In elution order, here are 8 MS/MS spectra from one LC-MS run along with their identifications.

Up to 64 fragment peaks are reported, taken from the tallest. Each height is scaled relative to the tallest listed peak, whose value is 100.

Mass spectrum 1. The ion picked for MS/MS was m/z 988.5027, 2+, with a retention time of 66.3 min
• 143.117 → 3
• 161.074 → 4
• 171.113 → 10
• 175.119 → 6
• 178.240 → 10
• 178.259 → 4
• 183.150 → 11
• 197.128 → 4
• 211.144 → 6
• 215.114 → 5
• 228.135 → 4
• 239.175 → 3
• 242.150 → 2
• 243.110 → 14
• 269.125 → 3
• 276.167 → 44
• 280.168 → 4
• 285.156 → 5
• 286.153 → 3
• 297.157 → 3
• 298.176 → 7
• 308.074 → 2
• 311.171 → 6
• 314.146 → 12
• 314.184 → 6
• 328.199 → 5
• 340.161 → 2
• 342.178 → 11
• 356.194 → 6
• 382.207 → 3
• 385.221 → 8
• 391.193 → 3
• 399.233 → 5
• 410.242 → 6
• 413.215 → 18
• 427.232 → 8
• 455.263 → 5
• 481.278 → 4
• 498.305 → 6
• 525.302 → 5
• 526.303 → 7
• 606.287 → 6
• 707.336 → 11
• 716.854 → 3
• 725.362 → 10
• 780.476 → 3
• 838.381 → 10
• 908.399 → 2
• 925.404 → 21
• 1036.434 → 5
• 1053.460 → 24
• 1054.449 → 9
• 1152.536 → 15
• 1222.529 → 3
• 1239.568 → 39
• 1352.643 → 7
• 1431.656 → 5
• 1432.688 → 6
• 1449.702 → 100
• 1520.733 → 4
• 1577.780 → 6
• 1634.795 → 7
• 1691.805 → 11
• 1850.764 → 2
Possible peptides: {"VAIGGGAPISVQSMTNTDTR picked at isotope +1": "99%"}
Bonds covered: 17 of 19
Peak identities: 1449.702 y13, 276.167 y2, 1239.568 y11, 1053.460 y9, 925.404 y8, 1152.536 y10, 243.110 internal GGGA, 1691.805 y17, 707.336 y6, 183.150 internal PI-CO, 725.362 y13²⁺, 171.113 b2, 838.381 y7, 1634.795 y16, 1352.643 y12, 298.176 internal PIS, 526.303 b7, 498.305 a7, 1577.780 y15, 1432.688 y13-NH3, 606.287 y5, 211.144 internal PI, 175.119 y1, 525.302 internal PISVQ, 455.263 b6, 1036.434 y9-NH3, 285.156 internal IGGG, 1520.733 y14, 280.168 internal PIS-H2O, 228.135 internal VQ, 143.117 a2, 1222.529 y11-NH3, 391.193 y3, 716.854 y13-NH3²⁺, 242.150 internal AIG

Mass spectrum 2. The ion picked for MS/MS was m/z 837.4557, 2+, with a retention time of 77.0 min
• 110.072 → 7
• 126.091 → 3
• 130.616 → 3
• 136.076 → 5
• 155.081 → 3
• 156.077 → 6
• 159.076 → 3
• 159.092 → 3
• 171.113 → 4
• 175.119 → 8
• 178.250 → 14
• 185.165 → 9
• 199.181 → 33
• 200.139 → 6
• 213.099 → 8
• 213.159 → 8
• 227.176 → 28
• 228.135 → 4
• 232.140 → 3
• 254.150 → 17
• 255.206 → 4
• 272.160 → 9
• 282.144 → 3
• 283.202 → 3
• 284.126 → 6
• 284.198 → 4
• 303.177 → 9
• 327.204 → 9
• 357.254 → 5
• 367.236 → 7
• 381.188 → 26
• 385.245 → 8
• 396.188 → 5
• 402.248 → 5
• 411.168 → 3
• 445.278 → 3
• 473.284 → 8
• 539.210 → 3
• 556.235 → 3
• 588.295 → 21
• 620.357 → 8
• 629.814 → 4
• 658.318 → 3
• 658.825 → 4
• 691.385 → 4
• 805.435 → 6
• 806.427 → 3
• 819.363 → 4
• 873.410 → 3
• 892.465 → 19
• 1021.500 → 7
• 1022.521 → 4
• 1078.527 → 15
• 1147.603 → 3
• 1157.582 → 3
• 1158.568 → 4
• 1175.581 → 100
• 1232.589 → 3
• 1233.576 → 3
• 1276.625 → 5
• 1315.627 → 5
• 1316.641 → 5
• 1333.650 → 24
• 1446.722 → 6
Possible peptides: {"LLIGTPGESNAFAVAGR picked at isotope +1": "99%"}
Bonds covered: 15 of 16
Peak identities: 1175.581 y12, 199.181 a2, 227.176 b2, 1333.650 y14, 588.295 y12²⁺, 892.465 y9, 254.150 internal IGT-H2O, 1078.527 y11, 272.160 internal IGT, 303.177 y3, 620.357 y6, 385.245 internal LIGT, 473.284 y5, 175.119 y1, 1021.500 y10, 805.435 y8, 284.126 internal PGE, 1446.722 y15, 402.248 y4, 1316.641 y14-NH3, 1315.627 y14-H2O, 1276.625 y13, 691.385 y7, 1158.568 y12-NH3, 171.113 internal IG, 228.135 internal VAG, 658.825 y14-NH3²⁺, 284.198 internal LIG, 629.814 y13-H2O²⁺, 556.235 internal PGESNA, 232.140 y2, 155.081 internal PG, 658.318 y14-H2O²⁺, 1157.582 y12-H2O, 159.076 internal GT

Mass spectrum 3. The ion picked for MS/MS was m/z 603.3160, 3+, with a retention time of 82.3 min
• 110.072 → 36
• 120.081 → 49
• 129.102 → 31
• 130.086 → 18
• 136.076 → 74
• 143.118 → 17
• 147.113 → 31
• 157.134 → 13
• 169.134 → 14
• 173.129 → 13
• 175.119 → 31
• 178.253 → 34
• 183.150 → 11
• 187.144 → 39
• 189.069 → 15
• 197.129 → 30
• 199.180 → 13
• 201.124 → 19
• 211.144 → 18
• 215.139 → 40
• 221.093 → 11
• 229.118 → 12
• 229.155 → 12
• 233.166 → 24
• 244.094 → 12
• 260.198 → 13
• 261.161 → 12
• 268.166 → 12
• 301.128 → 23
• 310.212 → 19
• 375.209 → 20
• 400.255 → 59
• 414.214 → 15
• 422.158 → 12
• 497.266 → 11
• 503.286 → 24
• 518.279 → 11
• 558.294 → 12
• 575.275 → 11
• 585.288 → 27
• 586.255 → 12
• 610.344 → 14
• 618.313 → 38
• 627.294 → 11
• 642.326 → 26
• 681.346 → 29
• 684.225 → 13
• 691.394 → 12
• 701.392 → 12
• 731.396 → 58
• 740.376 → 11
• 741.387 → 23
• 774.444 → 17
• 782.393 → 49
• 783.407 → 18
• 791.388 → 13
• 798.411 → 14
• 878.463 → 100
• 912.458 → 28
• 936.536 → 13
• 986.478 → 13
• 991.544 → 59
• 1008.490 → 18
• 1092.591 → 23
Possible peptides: {"YHLIDVGNITYEELK picked at isotope +1": "99%"}
Bonds covered: 11 of 14
Peak identities: 136.076 imm Y, 782.393 y6, 110.072 imm H, 129.102 y1-H2O, 147.113 y1, 681.346 y5, 912.458 b8, 642.326 b5, 301.128 b2, 741.387 b6, 130.086 y1-NH3, 414.214 b3, 798.411 b7, 260.198 y2, 422.158 internal YEE, 518.279 y4

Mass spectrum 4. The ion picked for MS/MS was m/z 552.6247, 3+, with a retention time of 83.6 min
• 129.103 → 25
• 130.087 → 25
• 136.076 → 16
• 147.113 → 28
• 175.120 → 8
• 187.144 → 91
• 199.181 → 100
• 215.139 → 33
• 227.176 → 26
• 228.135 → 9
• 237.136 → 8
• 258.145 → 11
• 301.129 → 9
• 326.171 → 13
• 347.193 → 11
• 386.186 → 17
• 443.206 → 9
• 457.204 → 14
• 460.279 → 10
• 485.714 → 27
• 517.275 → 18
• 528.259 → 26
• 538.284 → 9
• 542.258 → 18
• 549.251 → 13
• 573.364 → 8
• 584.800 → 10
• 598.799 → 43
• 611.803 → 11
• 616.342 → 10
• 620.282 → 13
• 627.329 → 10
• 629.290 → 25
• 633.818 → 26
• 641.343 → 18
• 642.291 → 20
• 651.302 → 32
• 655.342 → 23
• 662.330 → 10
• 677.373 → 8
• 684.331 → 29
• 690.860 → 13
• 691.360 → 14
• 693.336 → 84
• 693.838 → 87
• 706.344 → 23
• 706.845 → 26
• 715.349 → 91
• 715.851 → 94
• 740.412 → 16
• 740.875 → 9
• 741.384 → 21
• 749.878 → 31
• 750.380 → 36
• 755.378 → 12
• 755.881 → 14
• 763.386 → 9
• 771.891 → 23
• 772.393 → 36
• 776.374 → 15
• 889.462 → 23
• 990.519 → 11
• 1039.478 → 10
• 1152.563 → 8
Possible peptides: {"IIYGTTPEGILLAEK with a calcium ion in place of two protons (+37.947 Da) (unlocalised)": "90%"}
Protein: Xylose isomerase (Moth_2026, Q2RGW7)
Species: Moorella thermoacetica
Peak identities: 199.181 a2, 715.851 y13²⁺+i, 715.349 y13²⁺, 772.393 y14²⁺+i, 147.113 y1, 706.845 y13-H2O²⁺+i, 633.818 y12²⁺, 227.176 b2, 129.103 y1-H2O, 130.087 y1-NH3, 771.891 y14²⁺, 706.344 y13-H2O²⁺, 136.076 imm Y, 258.145 y2-H2O, 347.193 y3, 460.279 y4, 763.386 y14-NH3²⁺, 573.364 y5

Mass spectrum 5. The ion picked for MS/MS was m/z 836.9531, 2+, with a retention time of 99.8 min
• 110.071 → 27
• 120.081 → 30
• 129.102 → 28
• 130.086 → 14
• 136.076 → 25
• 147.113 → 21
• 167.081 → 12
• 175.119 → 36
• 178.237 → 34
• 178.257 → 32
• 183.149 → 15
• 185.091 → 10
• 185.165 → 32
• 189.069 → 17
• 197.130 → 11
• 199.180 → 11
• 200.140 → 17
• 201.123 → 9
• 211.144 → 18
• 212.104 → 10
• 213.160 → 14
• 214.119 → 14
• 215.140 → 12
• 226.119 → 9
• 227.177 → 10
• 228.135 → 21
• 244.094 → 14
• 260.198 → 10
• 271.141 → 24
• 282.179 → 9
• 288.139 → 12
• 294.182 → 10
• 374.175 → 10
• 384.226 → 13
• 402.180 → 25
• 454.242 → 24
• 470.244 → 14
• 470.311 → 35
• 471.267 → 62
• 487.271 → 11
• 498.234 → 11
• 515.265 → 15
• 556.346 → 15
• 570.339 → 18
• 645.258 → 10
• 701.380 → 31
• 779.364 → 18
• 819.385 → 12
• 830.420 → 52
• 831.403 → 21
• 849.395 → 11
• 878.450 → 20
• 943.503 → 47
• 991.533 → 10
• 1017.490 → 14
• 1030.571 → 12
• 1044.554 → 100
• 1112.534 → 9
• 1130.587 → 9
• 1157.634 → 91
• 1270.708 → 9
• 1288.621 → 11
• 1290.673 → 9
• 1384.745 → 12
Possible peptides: {"MGVNILTLEMVPQAR picked at isotope +1": "99%"}
Bonds covered: 11 of 14
Peak identities: 1044.554 y9, 1157.634 y10, 471.267 y4, 830.420 y7, 943.503 y8, 175.119 y1, 701.380 y6, 402.180 b4, 454.242 y4-NH3, 271.141 internal GVN, 228.135 internal NI, 570.339 y5, 189.069 b2, 200.140 internal NI-CO, 515.265 b5, 214.119 internal VN, 384.226 internal GVNI, 1384.745 y12, 288.139 b3, 215.140 internal LT, 487.271 a5, 197.130 internal VP, 199.180 internal IL-CO, 498.234 b5-NH3, 374.175 internal LEM, 227.177 internal IL, 1270.708 y11, 226.119 internal PQ

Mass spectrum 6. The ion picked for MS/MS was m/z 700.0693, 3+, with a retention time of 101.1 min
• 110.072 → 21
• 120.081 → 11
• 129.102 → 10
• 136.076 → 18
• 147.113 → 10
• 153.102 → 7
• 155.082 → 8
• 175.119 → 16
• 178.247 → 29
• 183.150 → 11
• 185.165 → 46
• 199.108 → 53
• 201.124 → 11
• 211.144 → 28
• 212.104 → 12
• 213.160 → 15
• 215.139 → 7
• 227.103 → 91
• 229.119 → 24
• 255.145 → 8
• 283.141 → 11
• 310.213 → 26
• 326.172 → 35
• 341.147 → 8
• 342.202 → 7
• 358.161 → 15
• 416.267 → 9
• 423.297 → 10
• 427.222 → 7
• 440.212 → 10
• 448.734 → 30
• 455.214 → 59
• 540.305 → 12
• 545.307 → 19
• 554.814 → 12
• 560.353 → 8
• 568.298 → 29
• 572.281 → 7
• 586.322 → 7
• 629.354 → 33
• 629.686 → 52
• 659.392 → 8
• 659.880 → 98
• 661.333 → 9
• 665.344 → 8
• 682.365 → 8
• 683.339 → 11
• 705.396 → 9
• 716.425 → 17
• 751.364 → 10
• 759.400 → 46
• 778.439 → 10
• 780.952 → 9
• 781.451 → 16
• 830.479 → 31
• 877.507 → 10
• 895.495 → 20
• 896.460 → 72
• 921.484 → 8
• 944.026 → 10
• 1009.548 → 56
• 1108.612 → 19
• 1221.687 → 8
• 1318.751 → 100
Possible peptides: {"VLPEVEIPLVIHVN(+0.98)ELQR": "98%"}
Bonds covered: 13 of 17
Peak identities: 1318.751 y11, 659.880 y11²⁺, 227.103 internal PE, 896.460 y7, 455.214 internal PEVE, 1009.548 y8, 199.108 internal PE-CO, 629.686 y16³⁺+i, 185.165 a2, 759.400 y6, 326.172 internal PEV, 629.354 y16³⁺, 830.479 y14²⁺, 448.734 y7²⁺, 568.298 internal PEVEI, 211.144 internal LP, 310.213 b3, 229.119 internal EV, 110.072 imm H, 1108.612 y9, 545.307 y4, 716.425 y12²⁺, 175.119 y1, 213.160 b2, 358.161 internal EVE, 554.814 y9²⁺, 183.150 internal LP-CO, 201.124 internal EV-CO, 423.297 internal IPLV, 877.507 b8, 416.267 y3, 1221.687 y10, 560.353 internal PLVIH, 342.202 internal VEI

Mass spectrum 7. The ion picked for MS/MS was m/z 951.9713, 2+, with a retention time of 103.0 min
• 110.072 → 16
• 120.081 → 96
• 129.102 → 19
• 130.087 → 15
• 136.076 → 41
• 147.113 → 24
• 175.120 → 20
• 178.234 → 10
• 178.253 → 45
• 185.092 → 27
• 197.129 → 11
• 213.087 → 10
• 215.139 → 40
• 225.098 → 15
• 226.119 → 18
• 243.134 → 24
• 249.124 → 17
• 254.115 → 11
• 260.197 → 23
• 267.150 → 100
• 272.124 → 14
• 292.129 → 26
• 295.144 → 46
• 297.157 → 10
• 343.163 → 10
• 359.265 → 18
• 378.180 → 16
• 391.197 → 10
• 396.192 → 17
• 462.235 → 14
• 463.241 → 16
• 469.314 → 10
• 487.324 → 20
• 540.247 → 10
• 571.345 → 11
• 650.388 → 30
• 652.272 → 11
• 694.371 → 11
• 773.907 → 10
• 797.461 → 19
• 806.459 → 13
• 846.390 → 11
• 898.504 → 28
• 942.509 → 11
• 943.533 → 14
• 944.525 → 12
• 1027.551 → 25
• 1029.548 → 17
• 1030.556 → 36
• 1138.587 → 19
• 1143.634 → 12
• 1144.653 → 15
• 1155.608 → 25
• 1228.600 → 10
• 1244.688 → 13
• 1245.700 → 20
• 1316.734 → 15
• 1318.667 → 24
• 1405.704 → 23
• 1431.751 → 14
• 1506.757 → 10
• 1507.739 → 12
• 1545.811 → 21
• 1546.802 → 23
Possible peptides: {"FFTTSYQETFYQVLK picked at isotope +1": "99%"}
Bonds covered: 13 of 14
Protein: cGAS/DncV-like nucleotidyltransferase C-terminal helical domain-containing protein (Moth_0635, Q2RKS6)
Species: Moorella thermoacetica
Peak identities: 267.150 a2, 120.081 imm F, 295.144 b2, 136.076 imm Y, 650.388 y5, 898.504 y7, 292.129 internal YQ, 1155.608 y9, 1027.551 y8, 1318.667 y10, 147.113 y1, 260.197 y2, 1405.704 y11, 487.324 y4, 1138.587 y9-NH3, 129.102 y1-H2O, 797.461 y6, 359.265 y3, 249.124 internal FT, 396.192 b3, 378.180 b3-H2O, 130.087 y1-NH3, 391.197 internal YQV, 540.247 internal TFYQ, 1506.757 y12, 469.314 y4-H2O

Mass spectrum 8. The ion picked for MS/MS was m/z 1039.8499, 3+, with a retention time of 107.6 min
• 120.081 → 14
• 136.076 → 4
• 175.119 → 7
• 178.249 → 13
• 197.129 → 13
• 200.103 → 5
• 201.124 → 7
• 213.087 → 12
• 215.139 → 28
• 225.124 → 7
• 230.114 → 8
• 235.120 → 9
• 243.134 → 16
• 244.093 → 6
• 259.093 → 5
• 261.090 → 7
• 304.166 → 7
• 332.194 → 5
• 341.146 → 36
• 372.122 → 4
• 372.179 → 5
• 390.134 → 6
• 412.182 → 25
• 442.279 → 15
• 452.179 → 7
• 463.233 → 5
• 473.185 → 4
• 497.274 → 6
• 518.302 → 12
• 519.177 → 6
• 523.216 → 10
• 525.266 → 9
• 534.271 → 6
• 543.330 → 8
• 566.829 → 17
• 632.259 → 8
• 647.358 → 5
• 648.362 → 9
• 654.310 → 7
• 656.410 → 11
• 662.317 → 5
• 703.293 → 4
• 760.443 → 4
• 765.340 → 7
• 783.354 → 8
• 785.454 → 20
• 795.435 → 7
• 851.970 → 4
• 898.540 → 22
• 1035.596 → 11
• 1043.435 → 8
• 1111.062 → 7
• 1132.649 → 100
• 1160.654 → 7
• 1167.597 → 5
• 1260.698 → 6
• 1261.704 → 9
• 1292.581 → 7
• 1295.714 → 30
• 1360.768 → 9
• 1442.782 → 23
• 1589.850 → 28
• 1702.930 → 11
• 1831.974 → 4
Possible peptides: {"ELEPDQAIEEMEIFFYPHLELTPAVR picked at isotope +1": "99%"}
Bonds covered: 17 of 25
Peak identities: 1132.649 y10, 341.146 internal PDQ, 1295.714 y11, 215.139 a2, 1589.850 y13, 412.182 internal PDQA, 1442.782 y12, 898.540 y8, 785.454 y7, 566.829 y10²⁺, 243.134 b2, 442.279 y4, 120.081 imm F, 213.087 internal PD, 518.302 y9²⁺, 1035.596 y9, 656.410 y6, 1702.930 y14, 525.266 internal PDQAI, 235.120 internal PH, 648.362 y11²⁺, 783.354 b7, 543.330 y5, 261.090 internal EM, 654.310 internal PDQAIE, 225.124 b2-H2O, 795.435 y13²⁺, 1111.062 y18²⁺, 175.119 y1, 765.340 b7-H2O, 519.177 internal EEME, 244.093 internal DQ, 390.134 internal EEM, 372.179 b3, 200.103 internal QA, 259.093 internal EE, 1167.597 y19²⁺, 851.970 y14²⁺, 136.076 imm Y, 372.122 internal EEM-H2O, 1831.974 y15

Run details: Taxon: Moorella thermoacetica ATCC 39073. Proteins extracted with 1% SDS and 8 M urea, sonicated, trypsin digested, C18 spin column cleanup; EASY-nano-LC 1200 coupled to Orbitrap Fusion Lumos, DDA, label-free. Sample details: strain: ATCC 39073. The protein sample was treated with trypsin for digestion. Setup: Orbitrap Fusion Lumos, HCD.